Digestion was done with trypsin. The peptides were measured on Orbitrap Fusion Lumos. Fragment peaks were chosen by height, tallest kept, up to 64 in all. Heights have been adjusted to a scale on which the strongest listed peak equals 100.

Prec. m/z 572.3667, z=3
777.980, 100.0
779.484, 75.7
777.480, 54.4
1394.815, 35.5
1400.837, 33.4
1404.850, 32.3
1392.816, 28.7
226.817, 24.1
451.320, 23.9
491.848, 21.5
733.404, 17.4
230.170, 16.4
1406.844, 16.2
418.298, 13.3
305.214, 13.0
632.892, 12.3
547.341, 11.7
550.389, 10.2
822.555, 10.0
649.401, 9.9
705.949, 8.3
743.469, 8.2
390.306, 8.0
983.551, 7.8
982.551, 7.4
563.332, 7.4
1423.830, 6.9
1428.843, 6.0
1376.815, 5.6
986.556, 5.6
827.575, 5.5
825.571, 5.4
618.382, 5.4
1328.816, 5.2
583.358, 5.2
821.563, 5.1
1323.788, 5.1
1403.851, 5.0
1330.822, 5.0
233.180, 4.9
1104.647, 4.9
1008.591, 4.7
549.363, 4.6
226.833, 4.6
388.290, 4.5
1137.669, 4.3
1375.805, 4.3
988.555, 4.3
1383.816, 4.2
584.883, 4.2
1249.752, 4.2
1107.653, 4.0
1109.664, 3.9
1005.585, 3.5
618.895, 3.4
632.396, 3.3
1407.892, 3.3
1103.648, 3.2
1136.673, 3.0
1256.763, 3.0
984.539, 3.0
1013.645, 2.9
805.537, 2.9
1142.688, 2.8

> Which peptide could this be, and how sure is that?
(+304.21)-IEADK(+304.21)VK(+304.21) (confidence 99%)

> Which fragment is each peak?
* 451.320 = y1 +K(+304.21)
* 550.389 = y2 +V
* 491.848 = y3 2+ +K(+304.21)
* 549.363 = y4 2+ +D
* 584.883 = y5 2+ +A
* 649.401 = y6 2+ +E
* 418.298 = b1 +(+304.21)-I
* 547.341 = b2 +E
* 618.382 = b3 +A
* 733.404 = b4 +D
* 583.358 = b5 2+ +K(+304.21)
* 632.892 = b6 2+ +V
* 390.306 = a1
* 305.214 = cleaved tag

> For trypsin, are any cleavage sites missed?
The enzyme failed to cut after K5, giving a count of 1.

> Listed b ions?
b1, b2, b3, b4, b5 and b6.